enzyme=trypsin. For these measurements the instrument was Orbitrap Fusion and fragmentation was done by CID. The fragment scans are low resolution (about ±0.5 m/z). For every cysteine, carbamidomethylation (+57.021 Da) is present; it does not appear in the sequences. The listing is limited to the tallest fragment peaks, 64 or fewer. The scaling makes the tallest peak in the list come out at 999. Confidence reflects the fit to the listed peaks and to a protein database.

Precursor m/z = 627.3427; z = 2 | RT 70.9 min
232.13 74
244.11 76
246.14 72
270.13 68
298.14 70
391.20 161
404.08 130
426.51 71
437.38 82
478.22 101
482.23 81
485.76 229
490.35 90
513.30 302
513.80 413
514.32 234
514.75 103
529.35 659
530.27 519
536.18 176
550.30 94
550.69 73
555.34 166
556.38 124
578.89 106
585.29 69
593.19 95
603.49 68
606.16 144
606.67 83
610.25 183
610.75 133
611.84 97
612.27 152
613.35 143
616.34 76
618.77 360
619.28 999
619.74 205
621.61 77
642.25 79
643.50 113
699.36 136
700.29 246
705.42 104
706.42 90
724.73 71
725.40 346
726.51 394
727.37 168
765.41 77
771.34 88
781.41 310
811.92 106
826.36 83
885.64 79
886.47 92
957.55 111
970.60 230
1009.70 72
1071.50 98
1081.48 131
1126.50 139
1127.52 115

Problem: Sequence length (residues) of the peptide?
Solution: It contains 13 residues.

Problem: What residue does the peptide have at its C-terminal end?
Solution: Arginine, i.e. R.

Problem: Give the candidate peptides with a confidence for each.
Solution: AILADAGLPADAR - 99%

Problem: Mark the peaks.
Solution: 246.14 = y2; 270.13 = a3; 298.14 = b3; 529.35 = y5; 555.34 = b6; 612.27 = b7; 619.28 = precursor-NH3^2; 642.25 = y6; 699.36 = y7; 725.40 = b8

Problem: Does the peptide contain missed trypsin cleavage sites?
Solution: Missed cleavages: none.